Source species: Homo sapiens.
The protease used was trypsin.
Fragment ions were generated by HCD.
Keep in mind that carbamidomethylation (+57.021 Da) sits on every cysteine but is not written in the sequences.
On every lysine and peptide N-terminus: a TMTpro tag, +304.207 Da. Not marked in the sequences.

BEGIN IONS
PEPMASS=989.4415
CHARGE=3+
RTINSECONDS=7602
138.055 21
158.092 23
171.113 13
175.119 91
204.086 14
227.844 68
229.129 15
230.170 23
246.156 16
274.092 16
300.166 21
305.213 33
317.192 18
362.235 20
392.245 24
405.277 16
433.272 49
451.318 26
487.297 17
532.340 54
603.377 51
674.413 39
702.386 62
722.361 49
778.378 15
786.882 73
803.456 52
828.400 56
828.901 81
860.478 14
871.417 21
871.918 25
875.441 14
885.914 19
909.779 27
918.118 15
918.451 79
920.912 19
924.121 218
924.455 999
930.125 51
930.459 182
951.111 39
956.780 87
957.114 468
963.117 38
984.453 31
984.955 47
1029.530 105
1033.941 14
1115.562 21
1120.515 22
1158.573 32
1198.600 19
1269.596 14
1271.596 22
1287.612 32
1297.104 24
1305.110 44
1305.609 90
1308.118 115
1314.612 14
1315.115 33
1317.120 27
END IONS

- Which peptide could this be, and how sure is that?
  1) GAVAAEGAS[Phospho]DT[Phospho]EREEPTESQGLAAR (0.99)

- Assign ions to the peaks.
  {"158.092": "y(1)-NH3", "175.119": "y(1)", "229.129": "y(2)-NH3", "246.156": "y(2)", "300.166": "y(3)-NH3", "305.213": "cleaved tag", "317.192": "y(3)", "362.235": "b(1)", "405.277": "a(2)", "433.272": "b(2)", "487.297": "y(5)", "532.340": "b(3)", "603.377": "b(4)", "674.413": "b(5)", "702.386": "y(7)", "722.361": "y(13)++", "786.882": "y(14)++", "803.456": "b(6)", "828.400": "y(15)-H3PO4++", "828.901": "y(15)-H3PO4++ isotope", "860.478": "b(7)", "885.914": "y(16)-H3PO4++", "956.780": "prec-H3PO4+++", "1029.530": "y(10)", "1115.562": "b(10)-H3PO4", "1158.573": "y(11)", "1269.596": "y(12)-H2O", "1287.612": "y(12)"}

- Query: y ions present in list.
  y1, y2, y3, y5, y7, y10, y11, y12, y13 and y14.

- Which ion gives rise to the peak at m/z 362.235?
  The ion at m/z 362.235 is b(1), corresponding to the first residue (G), charge 1+.

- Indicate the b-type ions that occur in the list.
  b1, b2, b3, b4, b5, b6 and b7.